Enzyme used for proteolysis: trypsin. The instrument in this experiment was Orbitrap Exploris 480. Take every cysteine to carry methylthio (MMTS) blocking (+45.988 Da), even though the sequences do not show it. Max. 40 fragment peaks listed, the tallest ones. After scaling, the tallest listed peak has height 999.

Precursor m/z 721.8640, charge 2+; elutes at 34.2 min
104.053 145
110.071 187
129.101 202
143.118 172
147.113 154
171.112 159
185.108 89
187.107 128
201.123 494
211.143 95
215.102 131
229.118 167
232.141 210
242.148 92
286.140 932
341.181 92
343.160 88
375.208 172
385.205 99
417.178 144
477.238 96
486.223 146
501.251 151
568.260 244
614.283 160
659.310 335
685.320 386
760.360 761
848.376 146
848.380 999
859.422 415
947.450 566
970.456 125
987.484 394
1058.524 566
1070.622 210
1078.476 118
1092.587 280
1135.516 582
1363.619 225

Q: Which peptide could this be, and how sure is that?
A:
1. GIDVAQVTGTGPDGR (high)

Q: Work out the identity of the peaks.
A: a2 = 143.118, b2 = 171.112, y2 = 232.141, b3 = 286.140, b4 = 385.205, y7 = 659.310, y8 = 760.360, y9 = 859.422, y10-17 = 970.456, y10 = 987.484, y11 = 1058.524

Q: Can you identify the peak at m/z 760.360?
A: m/z 760.360 is assigned as y8, that is, the last 8 residues (TGTGPDGR), charge 1+.

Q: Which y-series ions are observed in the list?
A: y2, y7, y8, y9, y10 and y11.

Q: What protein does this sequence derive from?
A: Acetyltransferase component of pyruvate dehydrogenase complex (EOD39_17255, A0A444V3V6, Acipenser ruthenus), residues 209 to 223.

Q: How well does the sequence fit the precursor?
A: theoretical_mz=721.8653; error=-1.9 ppm.